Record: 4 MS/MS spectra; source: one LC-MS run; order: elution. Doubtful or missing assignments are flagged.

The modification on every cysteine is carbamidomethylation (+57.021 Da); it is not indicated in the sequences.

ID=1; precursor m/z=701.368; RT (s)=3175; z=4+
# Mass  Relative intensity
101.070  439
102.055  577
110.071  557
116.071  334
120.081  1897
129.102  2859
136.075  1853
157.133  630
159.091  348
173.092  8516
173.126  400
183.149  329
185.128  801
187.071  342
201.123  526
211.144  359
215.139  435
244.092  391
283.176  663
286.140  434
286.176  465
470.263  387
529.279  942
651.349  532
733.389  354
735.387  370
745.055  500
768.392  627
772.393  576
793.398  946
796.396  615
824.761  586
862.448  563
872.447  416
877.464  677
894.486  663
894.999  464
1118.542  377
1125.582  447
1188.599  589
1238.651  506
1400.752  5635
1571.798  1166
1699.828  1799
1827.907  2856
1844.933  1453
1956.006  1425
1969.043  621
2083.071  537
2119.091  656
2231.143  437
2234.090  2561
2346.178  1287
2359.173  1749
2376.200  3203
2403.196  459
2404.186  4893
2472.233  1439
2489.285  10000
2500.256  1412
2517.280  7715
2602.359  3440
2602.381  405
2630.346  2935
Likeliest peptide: HRISKEEAMRWFQQKYDGIILPG
Assignment confidence: good, 90%
Next best: -
Chemical formula: C127H196N36O34S
Calculated monoisotopic mass: 2801.4435 Da
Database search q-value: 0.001
Stretches of unproven order: H1-R10, W11-F12, G18-I19, P22-G23
Peak annotations:
- 101.07: Imm-Q
- 102.06: Imm-E
- 110.07: Imm-H
- 120.08: Imm-F
- 136.08: Imm-Y
- 159.09: Imm-W
- 173.09: y2
- 183.15: internal LP-CO
- 201.12: internal IS
- 211.14: internal LP
- 286.14: internal DGI
- 286.18: y3
- 862.45: b7-H2O
- 877.46: b21³⁺
- 1238.65: b10
- 1571.80: b12
- 1699.83: b13
- 1827.91: b14
- 1956.01: b15
- 2119.09: b16
- 2234.09: b17
- 2376.20: a19
- 2404.19: b19
- 2489.29: a20
- 2500.26: b20-NH3
- 2517.28: b20
- 2602.38: a21
- 2630.35: b21

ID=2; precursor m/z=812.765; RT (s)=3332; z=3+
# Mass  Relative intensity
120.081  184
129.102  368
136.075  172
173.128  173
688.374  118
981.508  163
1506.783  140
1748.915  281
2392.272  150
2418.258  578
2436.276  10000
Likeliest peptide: RAVFVDLEPTVIDEVRTGTYR
Assignment confidence: tentative, 60%
Next best: -
Peak annotations:
- 120.08: Imm-F
- 136.08: Imm-Y
- 688.37: b6
- 981.51: y8
- 1506.78: y13
- 1748.92: y15
- 2436.28: p

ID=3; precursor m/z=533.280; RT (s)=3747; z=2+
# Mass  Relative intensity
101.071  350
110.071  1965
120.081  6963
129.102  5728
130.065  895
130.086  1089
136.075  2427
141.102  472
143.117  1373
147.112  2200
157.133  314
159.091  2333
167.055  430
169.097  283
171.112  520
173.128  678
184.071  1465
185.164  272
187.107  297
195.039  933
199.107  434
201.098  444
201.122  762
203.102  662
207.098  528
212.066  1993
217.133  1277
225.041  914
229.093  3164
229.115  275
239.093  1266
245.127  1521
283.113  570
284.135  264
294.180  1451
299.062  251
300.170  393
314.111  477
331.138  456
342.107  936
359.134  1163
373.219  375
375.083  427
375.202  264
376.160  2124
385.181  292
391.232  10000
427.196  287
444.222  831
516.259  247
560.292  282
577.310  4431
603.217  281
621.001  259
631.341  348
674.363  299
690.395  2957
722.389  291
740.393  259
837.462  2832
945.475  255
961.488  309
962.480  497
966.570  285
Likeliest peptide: NNFLWPFK
Assignment confidence: good, 95%
Next best: -
Chemical formula: C54H72N12O11
Calculated monoisotopic mass: 1064.5444 Da
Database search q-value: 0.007
Stretches of unproven order: none
Peak annotations:
- 120.08: Imm-F
- 129.10: y1-H2O
- 130.09: y1-NH3
- 147.11: y1
- 159.09: Imm-W
- 201.10: a2
- 212.07: b2-NH3
- 217.13: internal PF-CO
- 229.09: b2
- 245.13: internal PF
- 284.14: internal WP
- 294.18: y2
- 300.17: internal LW
- 359.13: b3-NH3
- 373.22: y3-H2O
- 375.20: internal NFL
- 376.16: b3
- 391.23: y3
- 577.31: y4
- 690.40: y5
- 837.46: y6

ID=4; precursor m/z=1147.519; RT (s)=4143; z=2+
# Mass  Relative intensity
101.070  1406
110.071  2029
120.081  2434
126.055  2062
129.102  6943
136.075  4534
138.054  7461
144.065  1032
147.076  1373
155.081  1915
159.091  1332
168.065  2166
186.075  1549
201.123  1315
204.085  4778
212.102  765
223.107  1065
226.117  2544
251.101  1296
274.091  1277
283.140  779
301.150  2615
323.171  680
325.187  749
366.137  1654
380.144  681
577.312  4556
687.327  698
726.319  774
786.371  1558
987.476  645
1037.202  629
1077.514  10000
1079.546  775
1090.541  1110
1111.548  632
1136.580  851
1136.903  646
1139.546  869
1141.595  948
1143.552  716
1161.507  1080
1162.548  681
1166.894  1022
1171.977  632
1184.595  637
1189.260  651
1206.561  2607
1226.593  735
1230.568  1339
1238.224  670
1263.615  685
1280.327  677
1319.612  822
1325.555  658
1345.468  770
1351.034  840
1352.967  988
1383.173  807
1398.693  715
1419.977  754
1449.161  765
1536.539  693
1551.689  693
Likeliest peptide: ISGWNGDNMLEPSANMPWFK
Assignment confidence: tentative, 60%
Next best: -
Peak annotations:
- 120.08: Imm-F
- 129.10: y1-H2O
- 159.09: Imm-W
- 201.12: b2
- 577.31: y4
- 1077.51: y9
- 1206.56: y10

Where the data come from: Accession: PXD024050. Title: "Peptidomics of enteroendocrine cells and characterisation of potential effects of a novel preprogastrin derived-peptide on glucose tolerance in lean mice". The specimen is from Mus musculus. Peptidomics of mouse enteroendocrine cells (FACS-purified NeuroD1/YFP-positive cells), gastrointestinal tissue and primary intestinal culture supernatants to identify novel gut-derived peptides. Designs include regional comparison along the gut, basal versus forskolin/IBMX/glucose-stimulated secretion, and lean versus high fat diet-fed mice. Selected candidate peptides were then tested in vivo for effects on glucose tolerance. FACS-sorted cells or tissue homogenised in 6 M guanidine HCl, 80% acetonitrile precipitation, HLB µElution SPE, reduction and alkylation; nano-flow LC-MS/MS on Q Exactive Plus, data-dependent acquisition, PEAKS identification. Data were acquired on peptides that had not been treated with a protease.